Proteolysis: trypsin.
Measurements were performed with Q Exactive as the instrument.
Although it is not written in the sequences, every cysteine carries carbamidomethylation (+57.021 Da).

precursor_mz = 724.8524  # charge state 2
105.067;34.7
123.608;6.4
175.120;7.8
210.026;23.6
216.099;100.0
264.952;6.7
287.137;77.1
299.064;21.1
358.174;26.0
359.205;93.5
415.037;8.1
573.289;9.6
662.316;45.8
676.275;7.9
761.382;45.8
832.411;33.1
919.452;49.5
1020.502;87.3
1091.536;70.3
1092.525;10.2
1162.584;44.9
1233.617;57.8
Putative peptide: SQAAATSAVSTDPSR
Estimated confidence: almost certain
Not ruled out: none found
PTMs: none
Cleavages seen: 9 of 14
Measured neutral mass: 1447.690 Da
Order taken from the database: S1-Q2, S7-A8, S10-D12, P13-S14
Peak assignments:
y1+ 175.120
y3+ 359.205
y6+ 662.316
y7+ 761.382
y9+ 919.452
y10+ 1020.502
y11+ 1091.536
y12+ 1162.584
y13+ 1233.617
b2+ 216.099
b3+ 287.137
b4+ 358.174